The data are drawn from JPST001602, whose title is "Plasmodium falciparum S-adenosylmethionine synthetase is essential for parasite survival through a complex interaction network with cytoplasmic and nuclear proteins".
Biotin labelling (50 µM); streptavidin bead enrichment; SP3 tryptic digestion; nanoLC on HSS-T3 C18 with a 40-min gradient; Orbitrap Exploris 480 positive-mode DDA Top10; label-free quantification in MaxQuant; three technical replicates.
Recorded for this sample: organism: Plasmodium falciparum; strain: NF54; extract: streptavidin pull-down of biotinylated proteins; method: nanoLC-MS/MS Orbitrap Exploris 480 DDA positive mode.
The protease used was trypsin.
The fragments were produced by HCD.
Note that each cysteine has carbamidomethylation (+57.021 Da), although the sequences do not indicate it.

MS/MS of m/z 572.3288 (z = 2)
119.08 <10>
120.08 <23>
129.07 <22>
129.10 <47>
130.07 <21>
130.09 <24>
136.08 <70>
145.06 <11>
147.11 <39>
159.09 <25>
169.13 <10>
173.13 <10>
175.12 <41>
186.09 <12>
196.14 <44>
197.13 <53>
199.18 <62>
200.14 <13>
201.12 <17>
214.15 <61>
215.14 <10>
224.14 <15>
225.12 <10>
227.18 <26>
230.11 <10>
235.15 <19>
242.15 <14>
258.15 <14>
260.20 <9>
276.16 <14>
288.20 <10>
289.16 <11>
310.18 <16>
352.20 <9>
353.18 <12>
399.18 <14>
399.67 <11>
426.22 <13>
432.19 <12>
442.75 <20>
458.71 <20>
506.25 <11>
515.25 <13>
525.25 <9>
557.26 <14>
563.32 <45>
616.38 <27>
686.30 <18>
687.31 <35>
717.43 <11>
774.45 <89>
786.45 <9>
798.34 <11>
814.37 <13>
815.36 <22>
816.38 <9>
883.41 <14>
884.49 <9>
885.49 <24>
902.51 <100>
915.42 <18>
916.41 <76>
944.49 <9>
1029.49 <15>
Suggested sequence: QIQGTTNLLR - 99%
Chemical formula: C48H86N16O16; Monoisotopic mass: 1142.6408 Da; Explained intensity: 33%; Cleavages seen: 6 of 9; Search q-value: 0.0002; Residues the ladder does not order: Q1-I2, T6-L8
Marked peaks: [(175.12, "y1"), (214.15, "a2"), (224.14, "b2-18"), (225.12, "b2-17"), (242.15, "b2"), (288.20, "y2"), (352.20, "b3-18"), (353.18, "b3-17"), (442.75, "y8-18^2"), (563.32, "prec-18^2"), (616.38, "y5"), (717.43, "y6"), (774.45, "y7"), (884.49, "y8-18"), (885.49, "y8-17"), (902.51, "y8")]